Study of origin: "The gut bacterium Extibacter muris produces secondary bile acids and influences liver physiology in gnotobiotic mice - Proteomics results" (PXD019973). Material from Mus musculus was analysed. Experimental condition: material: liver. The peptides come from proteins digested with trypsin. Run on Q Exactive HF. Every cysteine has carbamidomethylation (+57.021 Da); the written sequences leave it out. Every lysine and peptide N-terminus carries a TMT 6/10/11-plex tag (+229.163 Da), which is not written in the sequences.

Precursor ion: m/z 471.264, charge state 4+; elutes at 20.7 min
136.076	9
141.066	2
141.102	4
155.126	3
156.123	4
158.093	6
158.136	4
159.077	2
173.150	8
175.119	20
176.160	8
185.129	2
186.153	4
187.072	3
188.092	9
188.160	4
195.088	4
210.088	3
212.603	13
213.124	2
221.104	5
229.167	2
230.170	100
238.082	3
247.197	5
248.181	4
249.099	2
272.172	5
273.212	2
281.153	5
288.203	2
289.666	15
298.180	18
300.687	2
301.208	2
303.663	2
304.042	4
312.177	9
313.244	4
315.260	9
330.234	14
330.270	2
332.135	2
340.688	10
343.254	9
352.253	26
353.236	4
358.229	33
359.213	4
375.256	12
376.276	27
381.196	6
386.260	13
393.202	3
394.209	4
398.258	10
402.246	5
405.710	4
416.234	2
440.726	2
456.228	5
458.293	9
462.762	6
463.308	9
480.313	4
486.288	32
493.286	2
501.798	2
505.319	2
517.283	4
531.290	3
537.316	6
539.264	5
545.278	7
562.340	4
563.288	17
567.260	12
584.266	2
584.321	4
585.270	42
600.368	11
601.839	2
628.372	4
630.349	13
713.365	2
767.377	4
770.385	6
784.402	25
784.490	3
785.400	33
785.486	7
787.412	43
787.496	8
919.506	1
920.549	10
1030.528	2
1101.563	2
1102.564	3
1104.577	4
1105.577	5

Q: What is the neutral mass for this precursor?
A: In daltons, 1881.027, from (m/z − 1.00728) × 4.

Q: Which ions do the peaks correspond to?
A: 175.119 [y1 +R] | 288.203 [y2 +I] | 402.246 [y3 +N] | 531.290 [y4 +E] | 501.798 [y6²⁺ +NK] | 537.316 [y7²⁺ +A] | 601.839 [y8²⁺ +E] | 630.349 [y9²⁺ +G] | 358.229 [b1 +Q] | 486.288 [b2 +Q] | 312.177 [b3²⁺ +H] | 340.688 [b4²⁺ +G] | 440.726 [b6²⁺ +EA] | 158.093 [y1-NH3] | 493.286 [y6-NH3²⁺] | 303.663 [b3-NH3²⁺] | 330.234 [a1] | 458.293 [a2] | 230.170 [intact tag]

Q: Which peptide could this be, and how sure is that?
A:
1. QQHGEANKENIR (0.99)

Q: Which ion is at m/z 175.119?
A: That peak, m/z 175.119, is y1: the last residue (R), charge 1+.

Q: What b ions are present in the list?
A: b1, b2, b3, b4 and b6.